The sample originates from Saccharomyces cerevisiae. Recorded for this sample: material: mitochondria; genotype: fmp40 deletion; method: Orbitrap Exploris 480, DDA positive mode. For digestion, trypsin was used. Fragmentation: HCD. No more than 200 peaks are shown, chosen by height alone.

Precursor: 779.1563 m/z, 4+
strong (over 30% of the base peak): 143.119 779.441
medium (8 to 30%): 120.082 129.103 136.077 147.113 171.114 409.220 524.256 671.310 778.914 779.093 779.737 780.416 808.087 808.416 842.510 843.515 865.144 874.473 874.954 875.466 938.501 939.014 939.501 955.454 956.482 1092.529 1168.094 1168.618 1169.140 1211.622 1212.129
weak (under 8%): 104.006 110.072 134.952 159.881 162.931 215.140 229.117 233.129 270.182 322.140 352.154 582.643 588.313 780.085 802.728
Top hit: GITSYAVSPYAQKPLQGIFHNAVFN[Deamidated]SFR 0.90
Elemental formula: C145H213N37O40; Mass error: +6.1 ppm; Matched intensity: 38%; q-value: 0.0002; Protein: Cytochrome b-c1 complex subunit 8, mitochondrial (QCR8, P08525); Residues: 23-50; Neutral mass: 3112.596 Da; Stretches of unproven order: G1-I2, T3-V7, P9-Q12, K13-F19, N21-V23, S26-R28
Matched peaks: y3 +SFR 409.220, y4 +N[Deamidated] 524.256, y5 +F 671.310, y8 +NAV 955.454, y9 +H 1092.529, y16++ 938.501, y20++ 1168.094, y21++ +S 1211.622, y21+++ 808.087, b2 +GI 171.114, a2 143.119, internal IT 215.140, internal SYA 322.140, internal TSY 352.154, internal PYAQK 588.313, imm. H 110.072, imm. F 120.082, imm. Y 136.077, y21+++ iso1 808.416, y21++ iso1 1212.129